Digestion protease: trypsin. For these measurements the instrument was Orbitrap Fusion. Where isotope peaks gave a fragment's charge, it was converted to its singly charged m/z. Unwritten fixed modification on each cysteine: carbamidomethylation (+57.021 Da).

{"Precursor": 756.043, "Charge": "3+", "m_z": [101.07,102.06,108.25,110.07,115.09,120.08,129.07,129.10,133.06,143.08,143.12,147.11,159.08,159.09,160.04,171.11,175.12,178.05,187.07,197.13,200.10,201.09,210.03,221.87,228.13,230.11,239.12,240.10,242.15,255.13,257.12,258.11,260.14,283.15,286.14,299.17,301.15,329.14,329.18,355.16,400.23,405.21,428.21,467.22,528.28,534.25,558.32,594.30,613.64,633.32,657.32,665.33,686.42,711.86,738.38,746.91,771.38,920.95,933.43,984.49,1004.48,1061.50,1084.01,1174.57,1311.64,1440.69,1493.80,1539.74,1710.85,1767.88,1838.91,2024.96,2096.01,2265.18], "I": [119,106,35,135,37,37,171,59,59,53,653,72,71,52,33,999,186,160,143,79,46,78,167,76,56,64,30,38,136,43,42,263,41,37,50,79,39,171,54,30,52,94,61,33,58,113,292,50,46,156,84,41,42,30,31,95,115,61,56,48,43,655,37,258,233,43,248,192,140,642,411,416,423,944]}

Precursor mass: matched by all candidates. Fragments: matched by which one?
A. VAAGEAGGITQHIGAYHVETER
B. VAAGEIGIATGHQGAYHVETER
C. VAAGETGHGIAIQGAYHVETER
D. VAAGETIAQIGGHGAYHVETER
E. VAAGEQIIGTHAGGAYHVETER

The answer is A. Match counts for b and y ions: 21 for A, 17 for B, 17 for C, 17 for D and 18 for E.

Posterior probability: 99%
Ion assignments: 175.12 -> y1 | 405.21 -> y3 | 534.25 -> y4 | 633.32 -> y5 | 933.43 -> y7 | 467.22 -> y7^2+ | 1004.48 -> y8 | 1061.50 -> y9 | 1174.57 -> y10 | 1311.64 -> y11 | 1710.85 -> y15 | 1767.88 -> y16 | 1838.91 -> y17 | 984.49 -> y18^2+ | 2024.96 -> y19 | 2096.01 -> y20 | 1084.01 -> y21^2+ | 171.11 -> b2 | 242.15 -> b3 | 299.17 -> b4 | 428.21 -> b5 | 143.12 -> a2 | 115.09 -> int. AA-28 | 129.07 -> int. AG | 143.08 -> int. AA | 159.08 -> int. GE-28 | 187.07 -> int. GE | 200.10 -> int. AAG | 201.09 -> int. EA | 228.13 -> int. GGI | 230.11 -> int. TQ | 240.10 -> int. AGE-18 | 258.11 -> int. AGE | 329.14 -> int. AAGE | 101.07 -> imm. Q | 102.06 -> imm. E | 110.07 -> imm. H